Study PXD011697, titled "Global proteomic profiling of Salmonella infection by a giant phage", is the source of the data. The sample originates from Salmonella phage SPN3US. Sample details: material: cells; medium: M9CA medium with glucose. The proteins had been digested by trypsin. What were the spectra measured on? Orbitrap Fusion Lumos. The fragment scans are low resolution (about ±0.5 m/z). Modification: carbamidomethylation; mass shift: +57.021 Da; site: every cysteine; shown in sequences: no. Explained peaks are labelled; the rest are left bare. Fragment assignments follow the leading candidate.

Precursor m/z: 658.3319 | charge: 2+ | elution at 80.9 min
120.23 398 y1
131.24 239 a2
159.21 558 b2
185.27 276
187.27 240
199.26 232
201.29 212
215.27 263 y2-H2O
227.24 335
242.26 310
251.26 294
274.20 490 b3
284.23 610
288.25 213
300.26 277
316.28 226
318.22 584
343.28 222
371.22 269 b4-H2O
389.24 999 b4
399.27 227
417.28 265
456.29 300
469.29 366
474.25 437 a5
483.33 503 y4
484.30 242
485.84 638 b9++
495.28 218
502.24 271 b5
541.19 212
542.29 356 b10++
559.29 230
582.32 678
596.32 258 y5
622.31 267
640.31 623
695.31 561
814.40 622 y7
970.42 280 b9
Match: TGDDLSMIHLLT (confidence 0.99)
Modified residues: none
Formula: C56H94N14O20S
Calculated mass: 1314.6490 Da
Mass error: +0.2 ppm
Matched intensity: 44%
Cleavages seen: 9 of 11
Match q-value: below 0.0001